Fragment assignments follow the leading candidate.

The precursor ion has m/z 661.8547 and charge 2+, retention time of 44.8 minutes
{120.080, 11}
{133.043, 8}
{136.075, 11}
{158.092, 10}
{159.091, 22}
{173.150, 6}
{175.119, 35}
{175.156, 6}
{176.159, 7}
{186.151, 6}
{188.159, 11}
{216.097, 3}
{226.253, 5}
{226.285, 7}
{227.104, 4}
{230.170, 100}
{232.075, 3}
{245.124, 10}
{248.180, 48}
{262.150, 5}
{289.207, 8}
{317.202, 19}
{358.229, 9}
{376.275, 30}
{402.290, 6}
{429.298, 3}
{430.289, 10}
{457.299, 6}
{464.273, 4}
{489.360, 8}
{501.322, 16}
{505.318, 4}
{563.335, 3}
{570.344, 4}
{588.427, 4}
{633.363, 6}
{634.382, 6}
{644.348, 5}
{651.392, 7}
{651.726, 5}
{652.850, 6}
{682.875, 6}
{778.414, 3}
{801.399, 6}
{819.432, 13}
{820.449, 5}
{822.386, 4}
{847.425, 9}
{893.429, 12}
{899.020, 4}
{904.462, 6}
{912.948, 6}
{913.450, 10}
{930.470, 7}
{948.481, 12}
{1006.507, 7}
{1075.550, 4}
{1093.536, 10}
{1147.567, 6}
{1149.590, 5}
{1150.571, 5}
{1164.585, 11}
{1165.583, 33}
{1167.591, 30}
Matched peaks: 175.119 is y1 +R, 262.150 is y2 +S, 822.386 is y6, 893.429 is y7 +A, 1006.507 is y8 +I, 317.202 is b1 +[TMT6plex]-S, 430.289 is b2 +I, 501.322 is b3 +A, 847.425 is b5 +C[Carbamidomethyl]W, 948.481 is b6 +T, 158.092 is y1-17, 245.124 is y2-17, 644.348 is y5-18, 930.470 is b6-18, 289.207 is a1, 402.290 is a2, 819.432 is a5, 652.850 is prec-18^2, 133.043 is C(cam) immonium, 159.091 is W immonium, 230.170 is intact tag
Assignment: [TMT6plex]-SIAC[Carbamidomethyl]WTLSR
Confidence: near certain
Mods: a TMT 6/10/11-plex tag on the N-terminus and carbamidomethylation on C4
Theoretical neutral mass: 1321.7015 Da
Neutral mass: 1321.695 Da
Residues whose order the peaks leave open: C4-W5

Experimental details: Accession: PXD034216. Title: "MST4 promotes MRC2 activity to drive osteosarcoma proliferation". Species sampled: Homo sapiens. The sample: strain: SaOS-2; material: osteosarcoma cells; tmt mix: MST4 overexpression and empty vector control, three replicates each. Digestion protease: trypsin. Peptides were fragmented with HCD and the spectra were recorded on Orbitrap Fusion.